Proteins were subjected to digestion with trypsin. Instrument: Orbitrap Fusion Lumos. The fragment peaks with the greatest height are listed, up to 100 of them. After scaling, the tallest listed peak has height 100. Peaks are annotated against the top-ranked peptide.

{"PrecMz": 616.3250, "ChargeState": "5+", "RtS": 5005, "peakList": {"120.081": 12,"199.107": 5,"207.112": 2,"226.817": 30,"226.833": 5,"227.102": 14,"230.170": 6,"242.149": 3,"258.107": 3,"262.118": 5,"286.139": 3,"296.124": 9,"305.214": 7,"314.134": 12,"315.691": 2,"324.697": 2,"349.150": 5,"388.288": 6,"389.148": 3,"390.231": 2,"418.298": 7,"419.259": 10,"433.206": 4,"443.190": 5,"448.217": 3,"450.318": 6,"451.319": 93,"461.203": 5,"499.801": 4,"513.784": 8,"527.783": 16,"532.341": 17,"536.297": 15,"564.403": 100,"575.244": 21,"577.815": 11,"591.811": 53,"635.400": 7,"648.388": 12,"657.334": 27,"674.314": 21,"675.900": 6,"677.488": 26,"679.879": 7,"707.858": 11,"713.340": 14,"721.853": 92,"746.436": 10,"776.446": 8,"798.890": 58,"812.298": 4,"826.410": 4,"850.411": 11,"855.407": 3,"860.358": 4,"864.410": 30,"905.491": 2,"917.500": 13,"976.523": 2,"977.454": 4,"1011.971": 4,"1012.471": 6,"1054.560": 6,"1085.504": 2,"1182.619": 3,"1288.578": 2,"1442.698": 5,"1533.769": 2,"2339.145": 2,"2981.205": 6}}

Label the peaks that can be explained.
| m/z | ion |
|---|---|
| 564.403 | y2 |
| 451.319 | y1 |
| 721.853 | b10^2 |
| 798.890 | b12^2 |
| 591.811 | b8^2 |
| 864.410 | b13^2 |
| 657.334 | b9^2 |
| 677.488 | y3 |
| 575.244 | int. PESFN |
| 674.314 | int. PESFNV |
| 532.341 | b2 |
| 527.783 | b7^2 |
| 227.102 | int. EP |
| 713.340 | b10-17^2 |
| 917.500 | b6 |
| 120.081 | Imm-F |
| 314.134 | int. PES |
| 746.436 | b4 |
| 419.259 | b1 |
| 296.124 | int. PES-18 |
| 305.214 | cleaved tag |
| 1012.471 | b16-18^2+i |
| 1054.560 | b7 |
| 675.900 | y9^2 |
| 199.107 | int. EP-28 |
| 349.150 | int. SFN |
| 461.203 | int. PESF |
| 1442.698 | b10 |
| 262.118 | int. FN |
| 977.454 | b15^2 |
| 1011.971 | b16-18^2 |
| 1182.619 | b8 |
| 448.217 | int. SFNV |
| 855.407 | b13-18^2 |
| 389.148 | int. QME |
| 1085.504 | b17-18^2 |

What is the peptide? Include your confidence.
[TMTpro]-NIVDGNHQMEPGMPESFNVLLK[TMTpro] (confidence 0.99)

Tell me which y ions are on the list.
y1, y2, y3 and y9.

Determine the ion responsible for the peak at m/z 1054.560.
The m/z 1054.560 peak is b7, meaning the first 7 residues (NIVDGNH), charge 1+.

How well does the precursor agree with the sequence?
Calculated m/z 616.3267 implies an error of -2.8 ppm.

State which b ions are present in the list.
b1, b2, b4, b6, b7, b8, b9, b10, b12, b13 and b15.